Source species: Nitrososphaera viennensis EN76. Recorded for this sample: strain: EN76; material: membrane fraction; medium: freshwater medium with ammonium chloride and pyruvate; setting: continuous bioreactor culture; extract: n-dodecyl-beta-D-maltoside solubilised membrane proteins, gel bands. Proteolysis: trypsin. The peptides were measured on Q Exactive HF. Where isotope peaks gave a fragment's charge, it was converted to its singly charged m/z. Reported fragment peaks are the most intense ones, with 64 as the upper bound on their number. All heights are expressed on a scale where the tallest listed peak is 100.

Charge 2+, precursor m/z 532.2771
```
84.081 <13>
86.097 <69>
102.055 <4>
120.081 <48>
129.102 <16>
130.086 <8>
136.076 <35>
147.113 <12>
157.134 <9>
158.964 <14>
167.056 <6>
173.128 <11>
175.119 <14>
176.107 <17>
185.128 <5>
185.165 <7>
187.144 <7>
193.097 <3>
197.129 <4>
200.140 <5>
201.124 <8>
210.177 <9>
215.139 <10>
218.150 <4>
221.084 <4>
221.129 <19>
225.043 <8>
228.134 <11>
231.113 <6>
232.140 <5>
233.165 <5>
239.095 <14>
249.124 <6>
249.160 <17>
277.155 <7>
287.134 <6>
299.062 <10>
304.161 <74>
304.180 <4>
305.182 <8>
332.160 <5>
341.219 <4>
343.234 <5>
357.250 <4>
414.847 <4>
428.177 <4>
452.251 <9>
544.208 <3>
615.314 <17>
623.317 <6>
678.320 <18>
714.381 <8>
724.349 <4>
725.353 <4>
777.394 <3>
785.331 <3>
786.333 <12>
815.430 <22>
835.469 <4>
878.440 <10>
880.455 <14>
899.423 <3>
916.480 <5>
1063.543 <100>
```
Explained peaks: {"imm(K-NH3)": 84.08, "imm(F)": 120.08, "y1-H2O": 129.10, "y1-NH3": 130.09, "imm(Y)": 136.08, "y1": 147.11, "y2-H2O": 200.14, "y2-NH3": 201.12, "y2": 218.15, "a2": 221.13, "b2-H2O": 231.11, "b2": 249.12, "y3": 305.18, "b3-H2O": 332.16, "y4": 452.25, "y5": 615.31, "y6": 714.38, "y7": 815.43, "b8-H2O": 899.42, "y8": 916.48, "precursor": 1063.54}
Best hit: FTTVYFSAK 99%
Mods: none; Elemental formula: C52H74N10O14; Calculated mass: 1062.5386 Da; Error: +1.0 ppm; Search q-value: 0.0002; From protein: Monovalent cation/proton antiporter-2 family protein (NVIE_018960, A0A060HLQ1); Location: 312-320; Species: Nitrososphaera viennensis; Neutral mass: 1062.540 Da